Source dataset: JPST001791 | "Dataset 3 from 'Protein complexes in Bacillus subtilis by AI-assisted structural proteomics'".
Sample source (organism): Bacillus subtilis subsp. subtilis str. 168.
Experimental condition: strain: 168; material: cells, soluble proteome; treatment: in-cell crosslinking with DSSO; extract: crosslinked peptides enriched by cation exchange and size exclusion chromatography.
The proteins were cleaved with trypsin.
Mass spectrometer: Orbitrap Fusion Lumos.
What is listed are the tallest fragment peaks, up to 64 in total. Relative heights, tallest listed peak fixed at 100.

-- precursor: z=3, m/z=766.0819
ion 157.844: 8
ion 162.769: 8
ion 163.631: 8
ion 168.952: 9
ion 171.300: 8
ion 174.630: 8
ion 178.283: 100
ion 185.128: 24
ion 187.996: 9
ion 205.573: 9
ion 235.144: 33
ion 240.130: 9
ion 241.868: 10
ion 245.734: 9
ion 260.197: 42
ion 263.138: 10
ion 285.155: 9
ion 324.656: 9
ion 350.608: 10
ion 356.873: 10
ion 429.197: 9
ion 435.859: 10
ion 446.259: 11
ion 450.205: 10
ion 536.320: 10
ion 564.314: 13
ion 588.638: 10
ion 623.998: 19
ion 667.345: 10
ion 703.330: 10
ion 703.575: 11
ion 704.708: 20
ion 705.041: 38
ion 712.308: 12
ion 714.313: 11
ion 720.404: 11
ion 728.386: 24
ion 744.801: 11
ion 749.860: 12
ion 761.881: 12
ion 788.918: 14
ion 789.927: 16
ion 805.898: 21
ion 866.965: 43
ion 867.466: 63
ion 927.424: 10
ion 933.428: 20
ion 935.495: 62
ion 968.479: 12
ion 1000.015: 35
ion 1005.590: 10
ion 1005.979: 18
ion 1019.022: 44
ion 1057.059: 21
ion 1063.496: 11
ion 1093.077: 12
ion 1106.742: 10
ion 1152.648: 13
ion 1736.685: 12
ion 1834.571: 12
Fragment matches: 260.197: y2 | 446.259: y4 | 788.918: y15 2+ | 866.965: y17 2+ | 935.495: y18 2+ | 1000.015: y19 2+ | 704.708: y20 3+ | 728.386: y21 3+ | 185.128: b2 | 564.314: b5 | 720.404: b7 | 1019.022: b20 2+ | 536.320: a5 | 429.197: int(EADL) | 705.041: y20 3+ iso1 | 867.466: y17 2+ iso1
Match: IALEHGVRPVVGTTGFSEADLK (confidence 90%)
PTMs: none | Chemical formula: C102H166N28O32 | Precursor mass error: +0.7 ppm | Backbone bonds with an ion: 8 of 21 | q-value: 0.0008 | From protein: 4-hydroxy-tetrahydrodipicolinate reductase (dapB, P42976) | Position in protein: 89-110 | Taxon: Bacillus subtilis | Measured neutral mass: 2295.224 Da